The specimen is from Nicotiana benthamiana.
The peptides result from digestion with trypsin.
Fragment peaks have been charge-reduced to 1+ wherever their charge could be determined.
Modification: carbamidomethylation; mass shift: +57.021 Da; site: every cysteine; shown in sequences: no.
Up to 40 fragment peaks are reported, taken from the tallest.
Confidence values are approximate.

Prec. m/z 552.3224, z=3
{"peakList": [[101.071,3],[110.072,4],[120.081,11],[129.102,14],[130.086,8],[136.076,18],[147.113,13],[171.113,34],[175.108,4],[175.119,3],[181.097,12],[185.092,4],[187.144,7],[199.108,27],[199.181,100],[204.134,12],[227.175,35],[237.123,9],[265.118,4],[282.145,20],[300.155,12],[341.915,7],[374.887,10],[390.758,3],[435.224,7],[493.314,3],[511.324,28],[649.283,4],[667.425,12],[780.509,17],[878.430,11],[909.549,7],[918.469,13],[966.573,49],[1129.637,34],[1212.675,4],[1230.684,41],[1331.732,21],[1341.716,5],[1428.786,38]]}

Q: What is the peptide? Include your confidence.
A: ILPTTYGELRPPLGK [0.99]

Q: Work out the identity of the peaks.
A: 129.102 -> y1-H2O | 130.086 -> y1-NH3 | 136.076 -> imm(Y) | 147.113 -> y1 | 171.113 -> internal-LG | 181.097 -> internal-PT-H2O | 199.108 -> internal-PT | 199.181 -> a2 | 204.134 -> y2 | 227.175 -> b2 | 237.123 -> internal-TY-CO | 265.118 -> internal-TY | 282.145 -> internal-PTT-H2O | 300.155 -> internal-PTT | 390.758 -> y7(2+) | 511.324 -> y5 | 649.283 -> internal-PTTYGE | 667.425 -> y6 | 780.509 -> y7 | 909.549 -> y8 | 966.573 -> y9 | 1129.637 -> y10 | 1212.675 -> y11-H2O | 1230.684 -> y11 | 1331.732 -> y12 | 1428.786 -> y13

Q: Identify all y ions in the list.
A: y1, y2, y5, y6, y7, y8, y9, y10, y11, y12 and y13.

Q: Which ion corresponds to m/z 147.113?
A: m/z 147.113 is y1: the last residue (K), charge 1+.

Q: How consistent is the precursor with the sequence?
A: The calculated m/z equals 552.3224; accordingly, the error equals 0.0 ppm.